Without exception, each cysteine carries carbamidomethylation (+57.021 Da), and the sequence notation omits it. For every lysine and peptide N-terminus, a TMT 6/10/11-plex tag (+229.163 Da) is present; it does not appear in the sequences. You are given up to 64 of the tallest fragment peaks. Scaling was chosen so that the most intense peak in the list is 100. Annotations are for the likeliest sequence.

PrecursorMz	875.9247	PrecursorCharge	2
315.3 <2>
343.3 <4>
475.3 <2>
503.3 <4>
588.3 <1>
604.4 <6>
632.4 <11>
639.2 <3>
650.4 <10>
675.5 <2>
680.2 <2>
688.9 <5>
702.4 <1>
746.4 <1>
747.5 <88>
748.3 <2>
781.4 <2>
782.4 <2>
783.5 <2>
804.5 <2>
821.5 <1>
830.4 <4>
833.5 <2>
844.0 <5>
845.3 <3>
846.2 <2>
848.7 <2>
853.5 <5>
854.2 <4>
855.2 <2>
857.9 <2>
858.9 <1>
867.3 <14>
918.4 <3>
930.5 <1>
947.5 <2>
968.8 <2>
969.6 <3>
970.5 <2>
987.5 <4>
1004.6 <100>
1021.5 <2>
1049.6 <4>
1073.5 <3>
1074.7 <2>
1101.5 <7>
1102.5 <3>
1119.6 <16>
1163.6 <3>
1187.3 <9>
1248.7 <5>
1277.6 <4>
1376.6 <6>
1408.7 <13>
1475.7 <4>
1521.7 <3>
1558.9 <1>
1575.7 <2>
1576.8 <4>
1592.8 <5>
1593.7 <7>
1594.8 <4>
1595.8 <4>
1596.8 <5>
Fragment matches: y7 = 833.5, y8 +N = 947.5, y9 +G = 1004.6, y10 +N(deam) = 1119.6, y11 +E = 1248.7, y12 +C = 1408.7, b1 +L = 343.3, b2 +C = 503.3, b3 +E = 632.4, b4 +N(deam) = 747.5, b5 +G = 804.5, b6 +N = 918.4, b7 +M = 1049.6, b8 +N = 1163.6, b9 +N = 1277.6, b10 +V = 1376.6, b11 +V = 1475.7, b12 +T = 1576.8, y9-NH3 = 987.5, a1 = 315.3, a2 = 475.3, a3 = 604.4, parent-H2O²⁺ = 867.3, b4 M+1 = 748.3
Candidate peptides:
1. LCEN(deam)GNMNNVVTR (99%)
Mods: deamidation on N4
Calculated mass: 1749.8341 Da
Precursor mass error: +0.4 ppm
Matched intensity: 70%
Protein's organism: Homo sapiens
Measured neutral mass: 1749.835 Da
Order not fixed by the main ion series: none

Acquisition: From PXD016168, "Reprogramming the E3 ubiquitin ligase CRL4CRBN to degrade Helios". The sample under study is from Homo sapiens. Proteolysis was carried out with trypsin. Acquisition: CID on Orbitrap Fusion Lumos. Expect fragment mass errors of up to 0.5 m/z.